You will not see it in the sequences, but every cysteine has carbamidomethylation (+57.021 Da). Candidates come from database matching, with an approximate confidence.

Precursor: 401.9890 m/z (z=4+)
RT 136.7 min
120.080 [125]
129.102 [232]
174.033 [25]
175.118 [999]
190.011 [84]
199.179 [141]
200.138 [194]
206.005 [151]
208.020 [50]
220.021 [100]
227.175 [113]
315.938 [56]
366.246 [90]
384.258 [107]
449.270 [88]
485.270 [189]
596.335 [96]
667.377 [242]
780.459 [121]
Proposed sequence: KVGEALNLLAFSSKK
Reliability: high, 90%
Alternative assignments: none found
Intensity explained: 34%; Protein: Large ribosomal subunit protein uL22 (rplV, Q88QN0); Position in protein: 28-42; Species: Pseudomonas putida; Measured neutral mass: 1603.927 Da
Peak identities:
- 449.270: y4
- 596.335: y5
- 667.377: y6
- 780.459: y7
- 485.270: b5
- 129.102: y1-H2O
- 120.080: F immonium

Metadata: Taxon: Pseudomonas putida KT2440. Sample conditions: strain: PaW85 (KT2440 isogenic); material: whole cells; genotype: wild type; medium: M9 glucose + casamino acids; time: mid-log phase. Digestion of the proteins employed trypsin. The data come from LTQ Orbitrap XL.